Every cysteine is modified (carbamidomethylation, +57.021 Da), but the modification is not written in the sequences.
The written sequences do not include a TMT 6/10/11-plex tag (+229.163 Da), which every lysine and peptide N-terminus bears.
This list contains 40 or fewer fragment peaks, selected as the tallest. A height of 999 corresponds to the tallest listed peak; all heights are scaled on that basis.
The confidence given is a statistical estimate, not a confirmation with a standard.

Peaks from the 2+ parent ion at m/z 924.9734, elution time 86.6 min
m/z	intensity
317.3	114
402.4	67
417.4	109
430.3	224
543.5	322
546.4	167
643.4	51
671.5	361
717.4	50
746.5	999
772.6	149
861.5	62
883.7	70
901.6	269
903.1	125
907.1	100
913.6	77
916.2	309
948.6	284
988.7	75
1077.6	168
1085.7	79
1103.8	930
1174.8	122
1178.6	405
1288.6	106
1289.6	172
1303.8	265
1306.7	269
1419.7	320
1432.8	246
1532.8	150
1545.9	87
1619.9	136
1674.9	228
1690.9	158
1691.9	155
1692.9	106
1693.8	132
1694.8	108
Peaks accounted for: y3 +LER 417.4, y4 +E 546.4, y6 +AE 746.5, y7 +D 861.5, y8 +S 948.6, y9 +E 1077.6, y10 +T 1178.6, y11 +Q 1306.7, y12 +L 1419.7, y13 +L 1532.8, b1 +S 317.3, b2 +L 430.3, b3 +L 543.5, b4 +Q 671.5, b5 +T 772.6, b6 +E 901.6, b7 +S 988.7, b8 +D 1103.8, b9 +A 1174.8, b10 +E 1303.8, b11 +E 1432.8, b12 +L 1545.9, b13 +E 1674.9, y11-H2O 1288.6, y11-NH3 1289.6, b6-H2O 883.7, b8-H2O 1085.7, a2 402.4, a4 643.4, p-H2O^2 916.2
Best hit: SLLQTESDAEELER (prob. 0.99)
Modified residues: only the fixed ones
Chemical formula: C74[13C]4H130N19[15N]O31
Cleavages seen: 13 of 13
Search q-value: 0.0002
Observed mass: 1847.932 Da
Residues whose order the peaks leave open: none

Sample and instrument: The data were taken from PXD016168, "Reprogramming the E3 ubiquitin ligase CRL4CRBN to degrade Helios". Organism: Homo sapiens. Recorded for this sample: run type: fraction series; strain: Jurkat; material: cells; health: T-cell acute lymphoblastic leukemia cell line; time: 4 hours; tmt channels: vehicle (DMSO) x3, ALV1 1 µM, ALV2 1 µM; fraction: 16. Enzyme used for proteolysis: trypsin. Spectra from Orbitrap Fusion Lumos, fragmentation method CID. Fragment tolerance: 0.5 m/z.